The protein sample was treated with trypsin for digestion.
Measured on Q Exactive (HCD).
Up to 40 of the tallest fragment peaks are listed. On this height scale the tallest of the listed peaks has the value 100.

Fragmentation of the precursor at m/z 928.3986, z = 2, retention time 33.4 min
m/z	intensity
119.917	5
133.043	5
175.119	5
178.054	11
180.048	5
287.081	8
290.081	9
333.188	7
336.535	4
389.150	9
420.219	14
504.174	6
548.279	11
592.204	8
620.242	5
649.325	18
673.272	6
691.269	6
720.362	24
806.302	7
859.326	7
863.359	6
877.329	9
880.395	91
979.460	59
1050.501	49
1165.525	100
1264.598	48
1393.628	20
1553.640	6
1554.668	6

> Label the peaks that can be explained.
m/z 1165.53: y11
m/z 880.40: y8
m/z 979.46: y9
m/z 1050.50: y10
m/z 1264.60: y12
m/z 720.36: y7
m/z 1393.63: y13
m/z 649.33: y6
m/z 420.22: y4
m/z 548.28: y5
m/z 389.15: C[Carbamidomethyl]EV internal
m/z 290.08: C[Carbamidomethyl]E internal
m/z 877.33: b9
m/z 592.20: b6
m/z 333.19: y3
m/z 806.30: b8
m/z 859.33: b9-H2O
m/z 504.17: C[Carbamidomethyl]EVD internal
m/z 691.27: b7
m/z 863.36: y8-NH3
m/z 175.12: y1
m/z 133.04: immonium C(cam)

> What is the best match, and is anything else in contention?
ASGSC[Carbamidomethyl]EVDAVC[Carbamidomethyl]ATQSGTR (confident)

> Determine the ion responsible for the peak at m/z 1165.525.
The identity of the m/z 1165.525 peak is y11: the last 11 residues (DAVCATQSGTR), charge 1+.